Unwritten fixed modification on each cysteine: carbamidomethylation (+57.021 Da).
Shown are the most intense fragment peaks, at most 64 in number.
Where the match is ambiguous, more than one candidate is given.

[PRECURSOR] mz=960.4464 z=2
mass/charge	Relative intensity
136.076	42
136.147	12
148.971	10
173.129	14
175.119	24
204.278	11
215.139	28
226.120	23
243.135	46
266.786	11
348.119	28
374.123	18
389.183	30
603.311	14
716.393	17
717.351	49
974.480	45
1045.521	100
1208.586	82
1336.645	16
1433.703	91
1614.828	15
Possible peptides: {"LEEDPQYAEELAELDR": "firm"}
Modified residues: none
Molecular formula: C82H126N20O33
Monoisotopic mass: 1918.8796 Da
Intensity explained: 86%
Bonds covered: 9 of 15
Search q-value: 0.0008
Protein match: GTPase Obg (obg, Q9HVL8)
Residues: 340-355
Precursor neutral mass: 1918.878 Da
Annotated peaks:
mz,ion
175.119,y(1)
603.311,y(5)
716.393,y(6)
974.480,y(8)
1045.521,y(9)
1208.586,y(10)
1336.645,y(11)
1433.703,y(12)
717.351,y(12)++
243.135,b(2)
215.139,a(2)
226.120,internal-PQ
374.123,internal-EED
389.183,internal-PQY
136.076,Imm-Y

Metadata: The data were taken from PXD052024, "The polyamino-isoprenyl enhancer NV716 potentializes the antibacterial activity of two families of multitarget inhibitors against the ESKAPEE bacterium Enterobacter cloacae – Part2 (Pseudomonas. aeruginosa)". Species: Pseudomonas aeruginosa BWHPSA046. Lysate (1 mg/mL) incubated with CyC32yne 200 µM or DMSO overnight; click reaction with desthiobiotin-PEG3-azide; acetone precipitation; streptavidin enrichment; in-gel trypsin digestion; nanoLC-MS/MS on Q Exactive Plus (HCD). Recorded for this sample: strain: PAO1; material: total cell lysate; extract: streptavidin enrichment of desthiobiotin-clicked proteins. Digestion enzyme: trypsin. The experiment used Q Exactive Plus as its mass spectrometer. Where isotope peaks gave a fragment's charge, it was converted to its singly charged m/z.